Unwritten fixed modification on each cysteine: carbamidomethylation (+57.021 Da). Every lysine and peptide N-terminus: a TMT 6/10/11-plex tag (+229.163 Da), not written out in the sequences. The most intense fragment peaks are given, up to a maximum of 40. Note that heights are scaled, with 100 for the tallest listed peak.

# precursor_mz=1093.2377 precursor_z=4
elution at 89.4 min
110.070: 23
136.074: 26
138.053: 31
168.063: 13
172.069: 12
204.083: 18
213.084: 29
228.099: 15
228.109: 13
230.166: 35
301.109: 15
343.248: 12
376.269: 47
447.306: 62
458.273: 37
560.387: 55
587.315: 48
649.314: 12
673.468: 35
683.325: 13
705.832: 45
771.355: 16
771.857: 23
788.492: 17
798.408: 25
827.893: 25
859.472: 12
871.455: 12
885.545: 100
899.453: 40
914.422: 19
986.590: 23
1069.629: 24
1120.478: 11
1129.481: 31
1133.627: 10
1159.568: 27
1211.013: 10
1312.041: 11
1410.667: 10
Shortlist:
- IDEPNTPYHNMIGDDEDAYSDSEGNEVM[Oxidation]TPDILAK (prob. 90%)
Chemical formula: C180[13C]8H287N43[15N]2O70S2
Monoisotopic mass: 4368.9932 Da
Mass error: -16.3 ppm
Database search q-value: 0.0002
Neutral mass: 4368.922 Da
Stretches of unproven order: P4-N5, P7-Y8, H9-N10, G13-V27
Explained peaks:
110.070: 23 [immonium H]
136.074: 26 [immonium Y]
138.053: 31 [n/a]
168.063: 13 [n/a]
172.069: 12 [int(GN)]
204.083: 18 [n/a]
213.084: 29 [int(PD)]
228.099: 15 [n/a]
228.109: 13 [n/a]
230.166: 35 [whole tag]
301.109: 15 [int(EGN)]
343.248: 12 [b1]
376.269: 47 [y1]
447.306: 62 [y2]
458.273: 37 [b2]
560.387: 55 [y3]
587.315: 48 [b3]
649.314: 12 [n/a]
673.468: 35 [y4]
683.325: 13 [n/a]
705.832: 45 [b10^2]
771.355: 16 [b11^2]
771.857: 23 [b11^2+i]
788.492: 17 [y5]
798.408: 25 [b5]
827.893: 25 [b12^2]
859.472: 12 [n/a]
871.455: 12 [a6]
885.545: 100 [y6]
899.453: 40 [b6]
914.422: 19 [n/a]
986.590: 23 [y7]
1069.629: 24 [y8-CH4SO]
1120.478: 11 [b18-NH3^2]
1129.481: 31 [n/a]
1133.627: 10 [y8]
1159.568: 27 [b8]
1211.013: 10 [n/a]
1312.041: 11 [n/a]
1410.667: 10 [b10]

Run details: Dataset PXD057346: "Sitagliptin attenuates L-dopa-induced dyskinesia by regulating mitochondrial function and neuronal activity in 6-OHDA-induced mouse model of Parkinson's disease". The origin of the sample is Mus musculus. Sample details: run type: fraction series; material: striatum; mixed conditions: vehicle + L-dopa and sitagliptin + L-dopa; fraction: fraction 03. Peptides were produced with trypsin as the protease. Data were collected with HCD fragmentation on Orbitrap Exploris 240.